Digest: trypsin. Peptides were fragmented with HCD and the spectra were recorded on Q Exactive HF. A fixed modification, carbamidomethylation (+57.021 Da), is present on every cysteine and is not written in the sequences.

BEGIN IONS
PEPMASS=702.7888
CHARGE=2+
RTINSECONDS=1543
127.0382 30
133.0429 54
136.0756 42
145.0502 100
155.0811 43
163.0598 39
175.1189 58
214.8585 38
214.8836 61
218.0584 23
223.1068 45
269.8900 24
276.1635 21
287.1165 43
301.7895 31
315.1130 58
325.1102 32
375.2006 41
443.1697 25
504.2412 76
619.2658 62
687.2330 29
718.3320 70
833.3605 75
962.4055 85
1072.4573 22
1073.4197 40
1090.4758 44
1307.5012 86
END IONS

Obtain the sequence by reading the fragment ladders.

Taking the precursor at m/z 702.7888 with its charge of 2+, we get a neutral mass of 1403.563 Da.

y ladder, read from the C-terminal end, beginning with water plus a proton (19.018):
y1 175.1189: +156.1011 = R
y3 375.2006: +200.0817 = maybe A + E; order not shown
y4 504.2412: +129.0406 = E
y5 619.2658: +115.0246 = D
y6 718.3320: +99.0662 = V
y7 833.3605: +115.0285 = D
y8 962.4055: +129.0450 = E
y9 1090.4758: +128.0703 = Q
Between the last y ion and the whole peptide (MH+): 314.09 = a gap, left open

b fragments, read from the N-terminus, starting with one proton (1.007):
b2 155.0811: +154.0738 = maybe G + P; order not shown
b3 315.1130: +160.0319 = C(+57.02)
b4 443.1697: +128.0567 = Q
b6 687.2330: +244.0633 = maybe D + E; order not shown

From these steps alone: [154.0738 Da]CQEDVDE[200.0817 Da]R.

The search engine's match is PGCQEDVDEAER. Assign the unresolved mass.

- PG: calculated 154.074, observed 154.0738
- AE: calculated 200.080, observed 200.0817
The peptide's calculated mass is 1403.562 Da.

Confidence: confident
Peak identities: 1307.50: y11; 962.41: y8; 504.24: y4; 833.36: y7; 718.33: y6; 619.27: y5; 315.11: b3; 175.12: y1; 133.04: C(cam) immonium; 1090.48: y9; 155.08: b2; 287.12: a3; 375.20: y3; 1073.42: y9-NH3; 687.23: b6; 443.17: b4; 218.06: internal GC; 1072.46: y9-H2O